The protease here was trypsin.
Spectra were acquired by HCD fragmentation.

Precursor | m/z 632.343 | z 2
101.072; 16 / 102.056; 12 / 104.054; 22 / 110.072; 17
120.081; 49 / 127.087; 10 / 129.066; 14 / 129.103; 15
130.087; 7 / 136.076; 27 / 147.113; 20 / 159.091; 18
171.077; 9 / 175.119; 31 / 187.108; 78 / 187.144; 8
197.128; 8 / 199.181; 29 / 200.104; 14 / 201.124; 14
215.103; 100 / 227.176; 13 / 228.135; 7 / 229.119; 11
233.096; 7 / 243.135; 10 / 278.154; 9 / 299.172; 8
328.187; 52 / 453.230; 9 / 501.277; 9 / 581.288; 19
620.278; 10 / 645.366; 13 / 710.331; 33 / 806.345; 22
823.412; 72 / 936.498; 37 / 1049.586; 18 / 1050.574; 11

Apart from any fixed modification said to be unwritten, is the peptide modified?
No.

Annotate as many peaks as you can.
175.119 y1 | 453.230 y3 | 581.288 y4 | 710.331 y5 | 823.412 y6 | 936.498 y7 | 1049.586 y8 | 215.103 b2 | 328.187 b3 | 187.108 a2 | 199.181 int(LI-CO) | 227.176 int(LI) | 243.135 int(LE) | 101.072 imm Q | 102.056 imm E | 104.054 imm M | 120.081 imm F

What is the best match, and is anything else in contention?
DVLILEQFMR (confidence 99%)

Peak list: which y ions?
y1, y3, y4, y5, y6, y7 and y8.